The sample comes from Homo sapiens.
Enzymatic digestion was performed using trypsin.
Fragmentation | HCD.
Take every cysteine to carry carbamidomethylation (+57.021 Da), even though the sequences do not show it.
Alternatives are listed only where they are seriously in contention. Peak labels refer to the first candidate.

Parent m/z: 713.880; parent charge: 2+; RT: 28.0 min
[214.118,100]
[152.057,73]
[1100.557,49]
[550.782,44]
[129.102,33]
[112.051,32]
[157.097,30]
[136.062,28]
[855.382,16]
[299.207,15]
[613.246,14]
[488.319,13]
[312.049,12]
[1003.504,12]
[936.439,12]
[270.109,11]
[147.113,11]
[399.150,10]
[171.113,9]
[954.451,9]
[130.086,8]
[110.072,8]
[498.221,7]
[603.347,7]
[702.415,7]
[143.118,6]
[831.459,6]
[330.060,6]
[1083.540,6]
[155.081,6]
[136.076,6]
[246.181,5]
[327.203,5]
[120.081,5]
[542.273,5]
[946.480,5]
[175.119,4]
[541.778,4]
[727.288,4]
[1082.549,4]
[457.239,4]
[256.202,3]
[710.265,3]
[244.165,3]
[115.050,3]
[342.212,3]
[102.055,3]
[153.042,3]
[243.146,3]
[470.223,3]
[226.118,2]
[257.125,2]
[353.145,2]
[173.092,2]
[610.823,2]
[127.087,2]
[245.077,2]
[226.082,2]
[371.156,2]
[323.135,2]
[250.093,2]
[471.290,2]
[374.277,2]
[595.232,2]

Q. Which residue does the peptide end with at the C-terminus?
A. Lysine, i.e. K.

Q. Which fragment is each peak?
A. 147.11 y(1)+, 246.18 y(2)+, 374.28 y(3)+, 488.32 y(4)+, 603.35 y(5)+, 702.42 y(6)+, 831.46 y(7)+, 946.48 y(8)+, 1003.50 y(9)+, 1100.56 y(10)+, 550.78 y(10)++, 157.10 b(1)+, 214.12 b(2)+, 327.20 b(3)+, 130.09 y(1)-NH3+, 471.29 y(4)-NH3+, 1082.55 y(10)-H2O+, 1083.54 y(10)-NH3+, 541.78 y(10)-H2O++, 542.27 y(10)-NH3++, 129.10 a(1)+, 299.21 a(3)+, 127.09 PG-CO internal, 143.12 GL-CO internal, 155.08 PG internal, 171.11 GL internal, 243.15 NK internal, 245.08 DE internal, 270.11 PGD internal, 342.21 NKV internal, 399.15 PGDE internal, 457.24 VDNK internal, 498.22 PGDEV internal, 613.25 PGDEVD internal, 102.06 imm. E

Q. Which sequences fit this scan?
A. (+43.01)-LGLPGDEVDNKVK [99%]

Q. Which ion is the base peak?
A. The ion b(2)+ accounts for m/z 214.118: the first 2 residues (LG), charge 1+.